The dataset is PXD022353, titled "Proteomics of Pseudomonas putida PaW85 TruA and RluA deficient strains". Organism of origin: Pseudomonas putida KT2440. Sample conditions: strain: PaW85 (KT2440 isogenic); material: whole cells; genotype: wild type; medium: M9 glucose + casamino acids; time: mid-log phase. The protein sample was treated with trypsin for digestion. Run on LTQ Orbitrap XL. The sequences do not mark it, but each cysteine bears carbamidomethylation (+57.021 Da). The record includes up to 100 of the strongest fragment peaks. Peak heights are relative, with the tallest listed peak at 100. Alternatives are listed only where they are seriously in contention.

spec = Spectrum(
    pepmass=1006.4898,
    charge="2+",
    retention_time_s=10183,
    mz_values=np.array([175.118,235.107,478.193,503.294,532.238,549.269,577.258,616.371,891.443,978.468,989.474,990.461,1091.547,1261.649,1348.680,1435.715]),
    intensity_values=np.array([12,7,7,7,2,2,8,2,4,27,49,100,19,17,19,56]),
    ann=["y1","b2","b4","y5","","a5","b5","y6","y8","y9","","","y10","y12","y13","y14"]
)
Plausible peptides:
1. YAENVSSGLLSCDIASGIR (0.99)
Mods: only the fixed ones | Calculated monoisotopic mass: 2010.9681 Da | Bonds covered: 11 of 18 | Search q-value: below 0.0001 | Organism: Pseudomonas putida | Neutral mass: 2010.965 Da